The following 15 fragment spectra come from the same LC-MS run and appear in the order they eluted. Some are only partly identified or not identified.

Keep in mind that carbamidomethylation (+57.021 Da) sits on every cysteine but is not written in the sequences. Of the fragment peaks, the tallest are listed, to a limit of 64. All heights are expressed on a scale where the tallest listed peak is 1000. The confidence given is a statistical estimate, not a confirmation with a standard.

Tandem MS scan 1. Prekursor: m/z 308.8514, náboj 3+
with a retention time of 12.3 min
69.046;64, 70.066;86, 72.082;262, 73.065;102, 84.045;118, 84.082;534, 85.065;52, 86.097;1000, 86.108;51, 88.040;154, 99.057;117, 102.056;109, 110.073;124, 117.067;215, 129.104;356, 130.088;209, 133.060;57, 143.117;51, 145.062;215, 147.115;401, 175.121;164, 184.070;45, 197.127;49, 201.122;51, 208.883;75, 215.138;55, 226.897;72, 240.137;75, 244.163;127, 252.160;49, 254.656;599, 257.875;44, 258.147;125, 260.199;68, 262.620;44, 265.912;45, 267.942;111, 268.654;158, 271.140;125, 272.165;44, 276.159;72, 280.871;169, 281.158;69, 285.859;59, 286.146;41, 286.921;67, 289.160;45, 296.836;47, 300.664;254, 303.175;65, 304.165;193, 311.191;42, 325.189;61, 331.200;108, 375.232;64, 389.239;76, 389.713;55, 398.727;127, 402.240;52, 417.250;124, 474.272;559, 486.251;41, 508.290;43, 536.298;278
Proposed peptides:
- IREHLEK (possible)
Ion assignments:
84.045 imm E-H2O
84.082 imm K-NH3
86.097 imm L/I
102.056 imm E
110.073 imm H
129.104 y1-H2O
130.088 y1-NH3
147.115 y1
258.147 y2-H2O
268.654 b4²⁺
276.159 y2
303.175 precursor-NH3³⁺
325.189 b5²⁺
389.239 y3
389.713 b6²⁺
508.290 y4-H2O
536.298 b4

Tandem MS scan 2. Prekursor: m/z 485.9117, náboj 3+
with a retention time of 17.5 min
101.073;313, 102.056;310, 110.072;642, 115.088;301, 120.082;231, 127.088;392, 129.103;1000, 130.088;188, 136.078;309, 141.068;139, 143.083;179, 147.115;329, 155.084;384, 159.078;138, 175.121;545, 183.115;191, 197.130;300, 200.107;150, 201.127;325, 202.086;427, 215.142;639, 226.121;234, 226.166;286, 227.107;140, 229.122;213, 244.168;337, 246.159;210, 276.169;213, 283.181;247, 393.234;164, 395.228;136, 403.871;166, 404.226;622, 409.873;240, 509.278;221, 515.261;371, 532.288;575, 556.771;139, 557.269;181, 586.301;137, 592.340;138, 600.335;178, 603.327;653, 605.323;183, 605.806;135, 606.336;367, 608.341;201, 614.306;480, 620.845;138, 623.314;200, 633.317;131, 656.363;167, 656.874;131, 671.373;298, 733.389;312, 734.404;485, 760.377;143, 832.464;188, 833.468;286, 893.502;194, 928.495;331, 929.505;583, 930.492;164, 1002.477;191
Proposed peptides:
- LDPQNQHTFEAR (likely)
Ion assignments:
101.073 imm Q
102.056 imm E
110.072 imm H
120.082 imm F
175.121 y1
201.127 a2
229.122 b2
246.159 y2
409.873 y10³⁺
556.771 y9-H2O²⁺
557.269 y9-NH3²⁺
614.306 y10²⁺
623.314 y5
760.377 y6
1002.477 y8

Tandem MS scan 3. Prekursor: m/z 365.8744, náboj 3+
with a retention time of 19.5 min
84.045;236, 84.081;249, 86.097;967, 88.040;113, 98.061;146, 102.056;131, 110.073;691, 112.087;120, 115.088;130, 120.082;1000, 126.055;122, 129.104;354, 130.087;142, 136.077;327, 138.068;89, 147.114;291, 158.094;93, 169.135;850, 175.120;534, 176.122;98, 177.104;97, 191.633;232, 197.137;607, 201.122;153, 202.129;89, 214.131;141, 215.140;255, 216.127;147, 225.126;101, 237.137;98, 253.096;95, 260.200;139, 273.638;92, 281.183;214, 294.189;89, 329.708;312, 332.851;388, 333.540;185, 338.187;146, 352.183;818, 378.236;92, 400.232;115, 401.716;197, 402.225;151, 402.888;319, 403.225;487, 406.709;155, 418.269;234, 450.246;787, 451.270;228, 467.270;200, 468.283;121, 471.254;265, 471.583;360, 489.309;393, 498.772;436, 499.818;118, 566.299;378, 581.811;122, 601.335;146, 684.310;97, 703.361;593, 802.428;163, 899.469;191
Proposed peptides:
- VPPVHDIYR (confident)
Modifications: none
Error: +12.8 ppm
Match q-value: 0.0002
Termini: one end was not made by the enzyme
Ion assignments:
86.097 imm L/I
88.040 imm D
110.073 imm H
112.087 imm R-NH3
136.077 imm Y
158.094 y1-NH3
169.135 a2
175.120 y1
176.122 y1 13C
237.137 internal VH
253.096 internal HD
294.189 b3
332.851 y8³⁺
338.187 y2
352.183 y5²⁺
401.716 y6²⁺
450.246 y7²⁺
451.270 y3
498.772 y8²⁺
566.299 y4
703.361 y5
802.428 y6

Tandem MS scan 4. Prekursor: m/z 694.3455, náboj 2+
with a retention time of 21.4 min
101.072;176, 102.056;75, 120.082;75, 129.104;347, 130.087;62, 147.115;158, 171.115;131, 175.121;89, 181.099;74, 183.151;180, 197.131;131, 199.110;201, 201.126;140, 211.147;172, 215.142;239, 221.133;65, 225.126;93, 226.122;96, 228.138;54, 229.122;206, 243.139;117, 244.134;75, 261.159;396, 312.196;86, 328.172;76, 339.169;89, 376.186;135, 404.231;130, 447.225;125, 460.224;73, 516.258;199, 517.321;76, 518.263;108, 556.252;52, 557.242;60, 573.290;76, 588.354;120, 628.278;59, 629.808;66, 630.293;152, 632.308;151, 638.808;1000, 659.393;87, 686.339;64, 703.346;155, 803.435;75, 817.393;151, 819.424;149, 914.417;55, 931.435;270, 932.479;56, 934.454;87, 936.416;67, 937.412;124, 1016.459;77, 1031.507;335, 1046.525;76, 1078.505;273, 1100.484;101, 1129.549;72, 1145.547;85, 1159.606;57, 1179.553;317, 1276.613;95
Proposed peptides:
- EINPDCAAITQR (confident)
Modifications: only the fixed ones
Error: +14.6 ppm
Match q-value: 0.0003
Termini: one end was not made by the enzyme
Ion assignments:
101.072 imm Q
102.056 a1
175.121 y1
215.142 a2
225.126 b2-H2O
243.139 b2
339.169 b3-H2O
404.231 y3
516.258 y9²⁺
517.321 y4
588.354 y5
659.393 y6
819.424 y7
934.454 y8
1031.507 y9
1145.547 y10

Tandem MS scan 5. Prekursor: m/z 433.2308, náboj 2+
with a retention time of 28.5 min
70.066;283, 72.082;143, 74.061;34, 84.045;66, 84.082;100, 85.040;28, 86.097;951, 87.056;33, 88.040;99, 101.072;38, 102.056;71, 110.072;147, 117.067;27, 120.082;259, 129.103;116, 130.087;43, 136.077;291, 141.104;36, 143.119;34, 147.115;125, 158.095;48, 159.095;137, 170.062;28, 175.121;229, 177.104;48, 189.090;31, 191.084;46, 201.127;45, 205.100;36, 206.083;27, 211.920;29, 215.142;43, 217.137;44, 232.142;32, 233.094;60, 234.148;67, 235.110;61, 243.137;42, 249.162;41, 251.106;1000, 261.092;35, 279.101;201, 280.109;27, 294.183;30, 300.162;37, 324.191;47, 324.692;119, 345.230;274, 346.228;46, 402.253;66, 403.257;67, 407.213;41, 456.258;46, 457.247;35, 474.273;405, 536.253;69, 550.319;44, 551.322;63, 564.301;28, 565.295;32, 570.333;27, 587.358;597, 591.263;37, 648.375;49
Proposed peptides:
- DYLEGIR (probable)
Modifications: none
Error: +14.9 ppm
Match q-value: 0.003
Termini: one end was not made by the enzyme
Ion assignments:
84.045 imm E-H2O
86.097 imm L/I
88.040 a1
102.056 imm E
136.077 imm Y
158.095 y1-NH3
175.121 y1
215.142 internal LE-CO
243.137 internal LE
251.106 a2
261.092 b2-H2O
279.101 b2
294.183 y5²⁺
300.162 internal LEG
345.230 y3
456.258 y4-H2O
457.247 y4-NH3
474.273 y4
570.333 y5-NH3
587.358 y5

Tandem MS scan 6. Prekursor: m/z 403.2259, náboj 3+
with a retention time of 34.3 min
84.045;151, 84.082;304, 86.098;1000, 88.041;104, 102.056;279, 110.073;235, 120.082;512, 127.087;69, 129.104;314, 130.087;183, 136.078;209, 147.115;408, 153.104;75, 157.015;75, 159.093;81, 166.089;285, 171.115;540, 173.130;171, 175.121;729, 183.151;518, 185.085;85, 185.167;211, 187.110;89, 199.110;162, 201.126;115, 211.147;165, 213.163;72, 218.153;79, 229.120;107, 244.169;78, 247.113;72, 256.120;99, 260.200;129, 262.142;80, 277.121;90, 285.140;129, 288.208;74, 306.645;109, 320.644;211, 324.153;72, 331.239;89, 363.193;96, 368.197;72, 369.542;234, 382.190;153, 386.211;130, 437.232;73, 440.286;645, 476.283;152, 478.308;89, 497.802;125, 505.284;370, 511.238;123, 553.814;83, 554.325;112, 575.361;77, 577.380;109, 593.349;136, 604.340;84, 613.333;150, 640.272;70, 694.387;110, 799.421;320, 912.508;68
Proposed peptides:
- TPPIWHLTDK (confident)
Modifications: none
Error: +13.4 ppm
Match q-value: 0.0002
Termini: one end was not made by the enzyme
Ion assignments:
84.082 imm K-NH3
86.098 imm L/I
88.041 imm D
110.073 imm H
129.104 y1-H2O
130.087 y1-NH3
147.115 y1
159.093 imm W
171.115 a2
199.110 b2
262.142 y2
363.193 y3
369.542 y9³⁺
437.232 internal IWH
476.283 y4
505.284 y8²⁺
553.814 y9²⁺
613.333 y5
799.421 y6
912.508 y7

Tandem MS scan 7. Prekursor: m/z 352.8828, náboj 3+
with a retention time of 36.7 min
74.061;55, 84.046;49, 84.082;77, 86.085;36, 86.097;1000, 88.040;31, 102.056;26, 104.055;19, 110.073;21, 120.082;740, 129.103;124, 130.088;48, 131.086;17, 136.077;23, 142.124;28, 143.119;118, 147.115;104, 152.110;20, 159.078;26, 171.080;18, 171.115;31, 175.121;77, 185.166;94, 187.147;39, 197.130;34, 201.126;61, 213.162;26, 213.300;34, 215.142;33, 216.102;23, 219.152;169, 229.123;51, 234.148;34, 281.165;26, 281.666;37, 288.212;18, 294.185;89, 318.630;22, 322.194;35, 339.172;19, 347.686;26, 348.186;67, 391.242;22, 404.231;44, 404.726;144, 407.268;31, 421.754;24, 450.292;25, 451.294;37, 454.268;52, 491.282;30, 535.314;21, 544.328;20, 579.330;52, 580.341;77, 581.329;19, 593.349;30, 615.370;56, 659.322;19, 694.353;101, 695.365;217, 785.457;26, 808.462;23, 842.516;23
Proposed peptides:
- LTGGIAHLFK (probable)
Modifications: none
Error: +13.0 ppm
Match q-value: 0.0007
Termini: one end was not made by the enzyme
Ion assignments:
74.061 y1²⁺
84.082 imm K-NH3
86.097 imm L/I
110.073 imm H
120.082 imm F
129.103 y1-H2O
130.088 y1-NH3
143.119 internal GI-CO
147.115 y1
159.078 internal TG
171.115 internal GI
187.147 a2
197.130 b2-H2O
215.142 b2
216.102 internal TGG
294.185 y2
322.194 internal IAH
407.268 y3
421.754 y8²⁺
544.328 y4
615.370 y5

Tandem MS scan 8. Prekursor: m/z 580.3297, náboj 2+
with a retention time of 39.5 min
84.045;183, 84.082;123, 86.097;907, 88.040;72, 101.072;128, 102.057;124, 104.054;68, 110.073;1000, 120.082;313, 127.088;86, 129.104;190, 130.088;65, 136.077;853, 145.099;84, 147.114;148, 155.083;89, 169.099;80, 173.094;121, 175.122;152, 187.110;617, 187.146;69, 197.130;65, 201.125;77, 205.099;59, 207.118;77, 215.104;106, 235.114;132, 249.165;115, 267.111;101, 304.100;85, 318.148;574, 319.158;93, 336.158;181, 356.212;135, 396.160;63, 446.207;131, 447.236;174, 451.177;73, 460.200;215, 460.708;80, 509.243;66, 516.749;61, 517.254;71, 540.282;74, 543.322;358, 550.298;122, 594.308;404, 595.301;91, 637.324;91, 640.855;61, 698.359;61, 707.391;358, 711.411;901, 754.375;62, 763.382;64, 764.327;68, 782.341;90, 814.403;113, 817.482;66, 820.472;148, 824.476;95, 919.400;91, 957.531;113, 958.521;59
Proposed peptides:
- ATYLPAPEGLK (confident)
Modifications: none
Error: +14.1 ppm
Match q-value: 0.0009
Termini: one end was not made by the enzyme
Ion assignments:
84.045 imm E-H2O
84.082 imm K-NH3
86.097 imm L/I
102.057 imm E
129.104 y1-H2O
130.088 y1-NH3
136.077 imm Y
145.099 a2
147.114 y1
155.083 b2-H2O
173.094 b2
318.148 b3-H2O
336.158 b3
356.212 y7²⁺
543.322 y5
711.411 y7

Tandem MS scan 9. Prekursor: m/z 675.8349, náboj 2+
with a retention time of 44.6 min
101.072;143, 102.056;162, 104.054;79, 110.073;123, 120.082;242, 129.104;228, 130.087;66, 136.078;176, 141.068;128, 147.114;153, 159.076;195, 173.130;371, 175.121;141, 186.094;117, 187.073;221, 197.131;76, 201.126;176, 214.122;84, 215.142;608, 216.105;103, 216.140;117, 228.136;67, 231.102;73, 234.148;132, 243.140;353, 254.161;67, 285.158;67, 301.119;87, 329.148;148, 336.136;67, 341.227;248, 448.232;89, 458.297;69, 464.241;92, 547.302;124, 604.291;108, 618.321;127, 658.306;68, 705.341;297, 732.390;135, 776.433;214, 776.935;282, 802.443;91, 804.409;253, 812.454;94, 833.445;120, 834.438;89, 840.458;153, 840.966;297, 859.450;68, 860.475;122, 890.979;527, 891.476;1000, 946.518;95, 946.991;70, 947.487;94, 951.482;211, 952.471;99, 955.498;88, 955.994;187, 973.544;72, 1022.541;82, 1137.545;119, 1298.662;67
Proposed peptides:
- VNDAFVTGEWGR (confident)
Modifications: none
Error: +13.9 ppm
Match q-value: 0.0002
Termini: one end was not made by the enzyme
Ion assignments:
102.056 imm E
120.082 imm F
175.121 y1
214.122 b2
329.148 b3
604.291 y5
705.341 y6
804.409 y7
951.482 y8
1137.545 y10

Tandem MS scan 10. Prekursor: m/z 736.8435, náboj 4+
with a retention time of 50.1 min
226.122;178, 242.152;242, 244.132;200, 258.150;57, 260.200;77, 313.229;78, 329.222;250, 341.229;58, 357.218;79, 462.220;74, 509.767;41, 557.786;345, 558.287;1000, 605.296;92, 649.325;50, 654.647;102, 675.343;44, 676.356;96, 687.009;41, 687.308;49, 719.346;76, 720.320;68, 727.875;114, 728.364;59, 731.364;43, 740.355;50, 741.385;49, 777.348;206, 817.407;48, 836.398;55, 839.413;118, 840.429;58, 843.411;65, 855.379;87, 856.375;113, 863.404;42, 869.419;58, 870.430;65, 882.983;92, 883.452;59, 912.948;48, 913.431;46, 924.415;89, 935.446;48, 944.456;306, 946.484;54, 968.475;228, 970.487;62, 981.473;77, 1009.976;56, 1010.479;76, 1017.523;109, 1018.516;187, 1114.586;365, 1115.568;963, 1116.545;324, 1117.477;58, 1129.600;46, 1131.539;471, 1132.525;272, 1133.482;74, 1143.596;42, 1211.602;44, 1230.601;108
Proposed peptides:
- TGSHIEHIASHLCLDTDMFGDGTENGK selected as M+2 (possible)
Ion assignments:
605.296 y6
720.320 y7
777.348 y8
836.398 b15²⁺
924.415 y9
935.446 b17-H2O²⁺
944.456 b17²⁺
946.484 b9
1009.976 b18²⁺
1010.479 b18²⁺ 13C

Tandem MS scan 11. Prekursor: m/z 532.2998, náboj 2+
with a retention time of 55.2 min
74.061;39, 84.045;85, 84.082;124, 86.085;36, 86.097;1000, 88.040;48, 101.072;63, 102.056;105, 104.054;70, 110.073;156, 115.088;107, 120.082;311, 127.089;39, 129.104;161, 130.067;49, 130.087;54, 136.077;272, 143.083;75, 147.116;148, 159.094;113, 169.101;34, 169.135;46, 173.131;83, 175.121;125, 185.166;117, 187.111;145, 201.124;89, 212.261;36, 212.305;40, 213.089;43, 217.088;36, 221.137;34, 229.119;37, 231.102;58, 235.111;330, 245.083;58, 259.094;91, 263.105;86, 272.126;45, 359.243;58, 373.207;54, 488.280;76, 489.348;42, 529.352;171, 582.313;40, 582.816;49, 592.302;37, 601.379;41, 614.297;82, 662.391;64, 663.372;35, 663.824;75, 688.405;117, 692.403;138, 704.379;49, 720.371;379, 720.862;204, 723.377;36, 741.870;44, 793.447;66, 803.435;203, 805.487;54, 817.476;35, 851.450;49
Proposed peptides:
- EELYGLALR (likely)
Ion assignments:
84.045 imm E-H2O
86.097 imm L/I
102.056 a1
136.077 imm Y
175.121 y1
231.102 a2
259.094 b2
359.243 y3
529.352 y5
692.403 y6
805.487 y7

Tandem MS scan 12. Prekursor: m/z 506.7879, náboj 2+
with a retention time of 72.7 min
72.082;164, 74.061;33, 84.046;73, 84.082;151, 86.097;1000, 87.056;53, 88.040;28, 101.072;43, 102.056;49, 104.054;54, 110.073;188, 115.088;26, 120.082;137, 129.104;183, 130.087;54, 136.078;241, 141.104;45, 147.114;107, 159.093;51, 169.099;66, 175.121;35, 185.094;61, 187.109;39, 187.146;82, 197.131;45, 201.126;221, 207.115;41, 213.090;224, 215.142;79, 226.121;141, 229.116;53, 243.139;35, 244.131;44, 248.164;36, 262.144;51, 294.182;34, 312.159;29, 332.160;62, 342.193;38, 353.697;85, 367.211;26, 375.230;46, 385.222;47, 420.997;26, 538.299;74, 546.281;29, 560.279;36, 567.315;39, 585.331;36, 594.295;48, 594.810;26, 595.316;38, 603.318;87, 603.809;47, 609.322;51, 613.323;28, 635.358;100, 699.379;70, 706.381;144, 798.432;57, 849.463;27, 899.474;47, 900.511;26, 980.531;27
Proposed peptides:
- ITYPMLFK (probable)
Modifications: none
Error: +14.7 ppm
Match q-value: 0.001
Termini: one end was not made by the enzyme
Ion assignments:
74.061 imm T
84.082 imm K-NH3
86.097 imm L/I
104.054 imm M
120.082 imm F
129.104 y1-H2O
130.087 y1-NH3
136.078 imm Y
147.114 y1
187.146 a2
197.131 b2-H2O
215.142 b2
294.182 y2
538.299 y4
635.358 y5
798.432 y6
899.474 y7

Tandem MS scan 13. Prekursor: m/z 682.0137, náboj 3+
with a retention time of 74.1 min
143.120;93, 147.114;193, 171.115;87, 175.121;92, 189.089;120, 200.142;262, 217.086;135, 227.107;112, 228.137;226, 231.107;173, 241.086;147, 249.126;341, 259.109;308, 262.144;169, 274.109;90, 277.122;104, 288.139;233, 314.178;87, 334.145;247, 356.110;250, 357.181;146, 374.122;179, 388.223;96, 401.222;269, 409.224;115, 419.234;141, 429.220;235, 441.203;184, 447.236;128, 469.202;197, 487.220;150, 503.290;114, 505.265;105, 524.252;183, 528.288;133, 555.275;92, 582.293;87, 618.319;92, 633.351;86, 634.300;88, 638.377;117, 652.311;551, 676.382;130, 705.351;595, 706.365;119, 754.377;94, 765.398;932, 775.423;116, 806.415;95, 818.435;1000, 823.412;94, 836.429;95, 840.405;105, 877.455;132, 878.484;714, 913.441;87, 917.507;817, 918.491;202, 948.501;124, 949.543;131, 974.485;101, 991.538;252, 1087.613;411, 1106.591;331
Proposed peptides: unassigned

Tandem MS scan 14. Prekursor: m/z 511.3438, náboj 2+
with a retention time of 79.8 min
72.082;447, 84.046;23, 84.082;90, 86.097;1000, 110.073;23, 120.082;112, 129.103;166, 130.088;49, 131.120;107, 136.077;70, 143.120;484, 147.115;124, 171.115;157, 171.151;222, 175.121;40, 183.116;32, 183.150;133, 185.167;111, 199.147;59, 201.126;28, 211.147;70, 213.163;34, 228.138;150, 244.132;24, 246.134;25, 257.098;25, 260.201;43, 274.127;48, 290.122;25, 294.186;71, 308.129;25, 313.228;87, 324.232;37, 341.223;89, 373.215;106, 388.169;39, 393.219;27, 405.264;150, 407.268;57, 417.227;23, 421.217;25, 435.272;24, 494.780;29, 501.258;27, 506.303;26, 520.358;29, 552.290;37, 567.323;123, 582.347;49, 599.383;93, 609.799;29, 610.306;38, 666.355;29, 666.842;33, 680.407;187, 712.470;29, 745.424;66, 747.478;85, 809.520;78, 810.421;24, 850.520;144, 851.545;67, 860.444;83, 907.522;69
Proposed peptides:
- LVPILLPEK (likely)
Ion assignments:
72.082 imm V
84.046 imm E-H2O
84.082 imm K-NH3
86.097 imm L/I
129.103 y1-H2O
130.088 y1-NH3
147.115 y1
185.167 a2
213.163 b2
324.232 internal PIL
373.215 y3
405.264 y7²⁺
599.383 y5
712.470 y6
809.520 y7

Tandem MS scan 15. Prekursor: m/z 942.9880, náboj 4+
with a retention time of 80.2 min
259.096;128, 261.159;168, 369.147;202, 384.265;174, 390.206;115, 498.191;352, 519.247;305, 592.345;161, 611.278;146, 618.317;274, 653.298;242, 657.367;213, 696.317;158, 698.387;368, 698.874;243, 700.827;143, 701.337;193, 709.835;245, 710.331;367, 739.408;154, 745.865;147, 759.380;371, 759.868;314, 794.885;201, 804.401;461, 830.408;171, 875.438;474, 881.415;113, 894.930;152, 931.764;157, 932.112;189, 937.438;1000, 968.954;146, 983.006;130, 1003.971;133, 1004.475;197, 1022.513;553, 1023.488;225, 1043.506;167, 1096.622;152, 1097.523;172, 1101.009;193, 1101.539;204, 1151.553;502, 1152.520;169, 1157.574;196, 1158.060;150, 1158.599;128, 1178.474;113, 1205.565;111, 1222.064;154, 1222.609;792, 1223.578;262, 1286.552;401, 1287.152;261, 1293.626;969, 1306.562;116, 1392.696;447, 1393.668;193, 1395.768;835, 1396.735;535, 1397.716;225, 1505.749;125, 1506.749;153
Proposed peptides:
- LVK(carb)AFQYVETHGEVCPANWTPDSPTIKPSPAASK (unlikely)
Ion assignments:
384.265 b3
592.345 y12²⁺
657.367 y7
698.387 y14²⁺
1293.626 b22²⁺
1395.768 y14

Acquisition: The sample comes from Homo sapiens. Human proximal tubular HK-2 cells were exposed to sodium oxalate (with sodium selenite also studied) to investigate oxalate-induced injury and ferroptosis by label-free proteomics. These runs hold untreated HK-2 cells and sodium oxalate-treated cells, three replicates each. Experimental condition: strain: HK-2; material: cells. Proteins were proteolysed with trypsin. The instrument in this experiment was Q Exactive; ions were fragmented by HCD.